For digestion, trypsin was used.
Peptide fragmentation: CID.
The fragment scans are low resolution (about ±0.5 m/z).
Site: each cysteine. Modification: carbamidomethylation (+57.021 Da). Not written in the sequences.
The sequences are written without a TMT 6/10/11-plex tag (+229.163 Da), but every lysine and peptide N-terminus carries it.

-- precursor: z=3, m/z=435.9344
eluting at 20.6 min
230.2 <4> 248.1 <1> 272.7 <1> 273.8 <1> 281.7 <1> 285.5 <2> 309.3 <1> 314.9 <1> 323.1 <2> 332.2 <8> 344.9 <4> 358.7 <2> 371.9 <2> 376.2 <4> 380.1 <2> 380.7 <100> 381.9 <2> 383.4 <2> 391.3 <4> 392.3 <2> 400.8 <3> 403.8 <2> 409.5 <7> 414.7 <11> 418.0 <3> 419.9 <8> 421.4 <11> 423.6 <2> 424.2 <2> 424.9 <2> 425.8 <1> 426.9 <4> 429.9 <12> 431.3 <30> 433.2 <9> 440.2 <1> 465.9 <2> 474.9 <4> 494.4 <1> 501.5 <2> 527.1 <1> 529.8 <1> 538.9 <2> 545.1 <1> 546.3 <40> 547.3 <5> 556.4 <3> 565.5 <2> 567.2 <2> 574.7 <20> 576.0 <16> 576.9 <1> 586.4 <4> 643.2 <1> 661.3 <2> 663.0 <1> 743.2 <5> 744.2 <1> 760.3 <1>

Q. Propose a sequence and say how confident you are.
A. RASTDLGK (confidence 99%)

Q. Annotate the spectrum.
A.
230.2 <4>[?] 248.1 <1>[?] 272.7 <1>[?] 273.8 <1>[?] 281.7 <1>[?] 285.5 <2>[?] 309.3 <1>[?] 314.9 <1>[?] 323.1 <2>[?] 332.2 <8>[?] 344.9 <4>[?] 358.7 <2>[?] 371.9 <2>[?] 376.2 <4>[y(1)] 380.1 <2>[?] 380.7 <100>[b(5)^2+] 381.9 <2>[?] 383.4 <2>[?] 391.3 <4>[?] 392.3 <2>[?] 400.8 <3>[?] 403.8 <2>[?] 409.5 <7>[?] 414.7 <11>[?] 418.0 <3>[?] 419.9 <8>[?] 421.4 <11>[?] 423.6 <2>[?] 424.2 <2>[?] 424.9 <2>[?] 425.8 <1>[?] 426.9 <4>[?] 429.9 <12>[prec-H2O^3+] 431.3 <30>[?] 433.2 <9>[y(2)] 440.2 <1>[?] 465.9 <2>[b(7)^2+] 474.9 <4>[?] 494.4 <1>[?] 501.5 <2>[?] 527.1 <1>[?] 529.8 <1>[?] 538.9 <2>[?] 545.1 <1>[?] 546.3 <40>[y(3)] 547.3 <5>[y(3) M+1] 556.4 <3>[?] 565.5 <2>[?] 567.2 <2>[?] 574.7 <20>[?] 576.0 <16>[?] 576.9 <1>[?] 586.4 <4>[?] 643.2 <1>[?] 661.3 <2>[?] 663.0 <1>[?] 743.2 <5>[?] 744.2 <1>[?] 760.3 <1>[?]

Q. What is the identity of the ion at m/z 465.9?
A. m/z 465.9 is labelled b(7)^2+, which refers to the first 7 residues (RASTDLG), charge 2+.